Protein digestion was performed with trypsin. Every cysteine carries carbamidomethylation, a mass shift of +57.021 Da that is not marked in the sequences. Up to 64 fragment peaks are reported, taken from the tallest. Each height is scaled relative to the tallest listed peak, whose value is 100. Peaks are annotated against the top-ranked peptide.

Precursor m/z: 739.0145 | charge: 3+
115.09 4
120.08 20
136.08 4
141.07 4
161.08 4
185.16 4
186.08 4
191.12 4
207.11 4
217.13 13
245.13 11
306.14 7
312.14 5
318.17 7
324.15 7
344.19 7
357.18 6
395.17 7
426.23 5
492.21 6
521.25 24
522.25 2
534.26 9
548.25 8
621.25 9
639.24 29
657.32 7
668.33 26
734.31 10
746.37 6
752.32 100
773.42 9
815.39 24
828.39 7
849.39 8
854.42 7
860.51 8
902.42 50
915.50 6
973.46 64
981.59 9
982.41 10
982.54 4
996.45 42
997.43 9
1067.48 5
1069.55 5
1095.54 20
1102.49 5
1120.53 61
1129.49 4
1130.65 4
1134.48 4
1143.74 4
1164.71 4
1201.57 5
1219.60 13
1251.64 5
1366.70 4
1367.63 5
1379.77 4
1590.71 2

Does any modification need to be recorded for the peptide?
No.

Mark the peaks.
521.25 → y4
668.33 → y5 +F
815.39 → y6 +F
902.42 → y7 +S
973.46 → y8 +A
1120.53 → y9 +F
1219.60 → y10 +V
395.17 → b4
639.24 → b6 +DE
752.32 → b7 +I
996.45 → b9 +PF
548.25 → b10++ +V
657.32 → b12++ +FA
1201.57 → y10-H2O
734.31 → b7-H2O
306.14 → internal-FAS
120.08 → Imm-F

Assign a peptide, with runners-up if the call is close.
ADHADEIPFVFASFFWGMK
Estimated probability: 99%

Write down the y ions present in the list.
y4, y5, y6, y7, y8, y9 and y10.

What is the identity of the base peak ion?
The peak at m/z 752.32 is the ion b7, which here means the first 7 residues (ADHADEI), charge 1+.